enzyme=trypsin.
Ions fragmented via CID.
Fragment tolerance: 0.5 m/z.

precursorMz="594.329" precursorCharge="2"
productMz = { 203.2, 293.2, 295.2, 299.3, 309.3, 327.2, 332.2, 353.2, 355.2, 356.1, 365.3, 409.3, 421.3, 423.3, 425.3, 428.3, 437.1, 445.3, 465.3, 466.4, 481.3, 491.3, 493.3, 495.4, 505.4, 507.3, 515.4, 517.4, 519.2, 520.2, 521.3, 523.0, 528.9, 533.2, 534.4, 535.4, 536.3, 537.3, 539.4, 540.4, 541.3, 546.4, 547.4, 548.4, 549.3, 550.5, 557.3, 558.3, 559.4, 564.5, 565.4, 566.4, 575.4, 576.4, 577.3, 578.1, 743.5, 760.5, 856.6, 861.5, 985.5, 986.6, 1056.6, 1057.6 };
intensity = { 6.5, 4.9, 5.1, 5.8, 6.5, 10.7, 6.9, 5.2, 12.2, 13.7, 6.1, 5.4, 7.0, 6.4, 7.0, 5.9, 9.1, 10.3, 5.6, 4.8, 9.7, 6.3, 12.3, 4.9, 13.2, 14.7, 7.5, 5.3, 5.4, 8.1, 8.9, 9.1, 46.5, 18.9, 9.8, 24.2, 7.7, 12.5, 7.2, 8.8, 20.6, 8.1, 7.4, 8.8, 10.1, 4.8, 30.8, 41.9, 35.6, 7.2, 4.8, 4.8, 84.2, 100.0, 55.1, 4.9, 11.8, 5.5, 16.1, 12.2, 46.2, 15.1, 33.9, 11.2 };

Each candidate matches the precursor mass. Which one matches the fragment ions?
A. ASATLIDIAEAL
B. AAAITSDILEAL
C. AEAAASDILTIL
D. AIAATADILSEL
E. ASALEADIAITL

(B)

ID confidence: confident, 99%
Fragment annotation:
203.2  y2
299.3  a4
309.3  b4-H2O
327.2  b4
332.2  y3
428.3  b5
445.3  y4
515.4  b6
540.4  y5-H2O
541.3  y5-NH3
558.3  y5
743.5  b8
760.5  y7
856.6  b9
861.5  y8
985.5  b10
986.6  b10 13C
1056.6  b11
1057.6  b11 13C